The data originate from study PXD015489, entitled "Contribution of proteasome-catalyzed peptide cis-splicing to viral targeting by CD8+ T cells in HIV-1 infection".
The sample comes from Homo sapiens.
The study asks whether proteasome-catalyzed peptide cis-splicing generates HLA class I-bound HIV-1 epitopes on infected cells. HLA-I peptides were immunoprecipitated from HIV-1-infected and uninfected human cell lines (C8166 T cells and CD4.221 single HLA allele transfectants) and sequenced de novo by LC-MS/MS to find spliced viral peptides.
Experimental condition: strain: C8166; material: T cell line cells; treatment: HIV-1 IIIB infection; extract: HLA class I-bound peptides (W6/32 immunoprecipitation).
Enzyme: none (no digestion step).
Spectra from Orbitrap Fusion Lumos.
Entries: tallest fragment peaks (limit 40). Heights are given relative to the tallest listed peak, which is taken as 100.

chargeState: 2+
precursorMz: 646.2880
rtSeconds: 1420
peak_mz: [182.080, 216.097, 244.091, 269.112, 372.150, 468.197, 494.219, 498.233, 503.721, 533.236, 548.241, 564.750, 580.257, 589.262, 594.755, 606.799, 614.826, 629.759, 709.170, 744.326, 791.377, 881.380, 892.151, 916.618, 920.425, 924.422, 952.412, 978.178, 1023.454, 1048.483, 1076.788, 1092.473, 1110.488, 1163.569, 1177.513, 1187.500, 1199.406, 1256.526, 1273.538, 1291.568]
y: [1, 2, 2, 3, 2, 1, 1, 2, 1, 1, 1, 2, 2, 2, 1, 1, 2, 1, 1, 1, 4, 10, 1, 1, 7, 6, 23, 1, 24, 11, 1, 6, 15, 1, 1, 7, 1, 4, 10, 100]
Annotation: 182.080 y1+; 216.097 a2+; 244.091 b2+; 269.112 y2+; 372.150 b3+; 468.197 b8-NH3++; 503.721 b9-NH3++; 548.241 y5+; 580.257 y10-H2O++; 589.262 y10++; 744.326 b6+; 791.377 y7+; 881.380 b7+; 920.425 y8+; 924.422 a8+; 952.412 b8+; 1023.454 b9+; 1048.483 y9+; 1092.473 b10-H2O+; 1110.488 b10+; 1177.513 y10+; 1291.568 p+
Call: NEQESRHAASY, 0.99
Elemental formula: C52H78N18O21
Calculated monoisotopic mass: 1290.5589 Da
Precursor error: +2.0 ppm
Source protein: RalBP1-associated Eps domain-containing protein 1 (REPS1, Q96D71)
Precursor neutral mass: 1290.561 Da